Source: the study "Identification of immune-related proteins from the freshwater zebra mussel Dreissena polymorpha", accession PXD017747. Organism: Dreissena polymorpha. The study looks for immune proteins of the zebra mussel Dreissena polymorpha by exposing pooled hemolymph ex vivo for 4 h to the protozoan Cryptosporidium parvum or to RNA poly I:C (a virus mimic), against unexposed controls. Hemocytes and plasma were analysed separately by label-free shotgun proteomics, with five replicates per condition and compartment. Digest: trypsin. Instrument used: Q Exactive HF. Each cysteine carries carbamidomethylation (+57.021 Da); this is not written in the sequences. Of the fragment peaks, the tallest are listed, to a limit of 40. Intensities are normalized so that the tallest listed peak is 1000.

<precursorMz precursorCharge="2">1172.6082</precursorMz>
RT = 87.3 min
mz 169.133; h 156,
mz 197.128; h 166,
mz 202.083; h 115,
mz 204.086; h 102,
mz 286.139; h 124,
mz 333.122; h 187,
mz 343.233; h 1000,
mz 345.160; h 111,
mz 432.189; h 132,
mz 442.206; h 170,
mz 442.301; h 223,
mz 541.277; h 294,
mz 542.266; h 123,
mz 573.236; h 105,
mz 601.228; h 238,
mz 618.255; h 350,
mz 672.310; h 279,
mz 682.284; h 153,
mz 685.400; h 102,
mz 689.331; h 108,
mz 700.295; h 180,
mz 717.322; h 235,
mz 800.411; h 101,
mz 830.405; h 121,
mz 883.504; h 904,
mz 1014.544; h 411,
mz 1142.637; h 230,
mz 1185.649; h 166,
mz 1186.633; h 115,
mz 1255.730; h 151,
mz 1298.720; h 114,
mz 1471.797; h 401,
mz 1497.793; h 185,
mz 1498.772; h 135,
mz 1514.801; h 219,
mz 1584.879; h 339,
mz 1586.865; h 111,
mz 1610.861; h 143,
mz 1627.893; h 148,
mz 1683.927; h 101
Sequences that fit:
#1 DGISNMVISEIK[Carbamyl]MPTGWVPVK (prob. 0.90)
Molecular formula: C104H170N26O31S2; Calculated mass: 2343.1967 Da; Precursor mass error: +2.2 ppm; Intensity explained: 70%; Backbone bonds with an ion: 11 of 20; Protein: Alpha-2-macroglobulin (DPMN_107739, A0A9D4K7I7); Position in protein: 1509-1529; Order not shown by the fragments: D1-I3, S4-M6, S9-E10, P14-T15, G16-W17, P19-K21
Identified fragments:
mz 169.133; h 156; assignment internal VP-CO,
mz 197.128; h 166; assignment internal VP,
mz 202.083; h 115; assignment internal SN,
mz 204.086; h 102; assignment unassigned,
mz 286.139; h 124; assignment b3,
mz 333.122; h 187; assignment internal SNM,
mz 343.233; h 1000; assignment y3,
mz 345.160; h 111; assignment internal NMV,
mz 432.189; h 132; assignment internal SNMV,
mz 442.206; h 170; assignment internal PTGW,
mz 442.301; h 223; assignment y4,
mz 541.277; h 294; assignment internal PTGWV,
mz 542.266; h 123; assignment unassigned,
mz 573.236; h 105; assignment unassigned,
mz 601.228; h 238; assignment b6-NH3,
mz 618.255; h 350; assignment b6,
mz 672.310; h 279; assignment unassigned,
mz 682.284; h 153; assignment unassigned,
mz 685.400; h 102; assignment y6,
mz 689.331; h 108; assignment a7,
mz 700.295; h 180; assignment b7-NH3,
mz 717.322; h 235; assignment b7,
mz 800.411; h 101; assignment unassigned,
mz 830.405; h 121; assignment b8,
mz 883.504; h 904; assignment y8,
mz 1014.544; h 411; assignment y9,
mz 1142.637; h 230; assignment unassigned,
mz 1185.649; h 166; assignment y10,
mz 1186.633; h 115; assignment unassigned,
mz 1255.730; h 151; assignment unassigned,
mz 1298.720; h 114; assignment y11,
mz 1471.797; h 401; assignment unassigned,
mz 1497.793; h 185; assignment unassigned,
mz 1498.772; h 135; assignment unassigned,
mz 1514.801; h 219; assignment y13,
mz 1584.879; h 339; assignment unassigned,
mz 1586.865; h 111; assignment unassigned,
mz 1610.861; h 143; assignment y14-NH3,
mz 1627.893; h 148; assignment y14,
mz 1683.927; h 101; assignment unassigned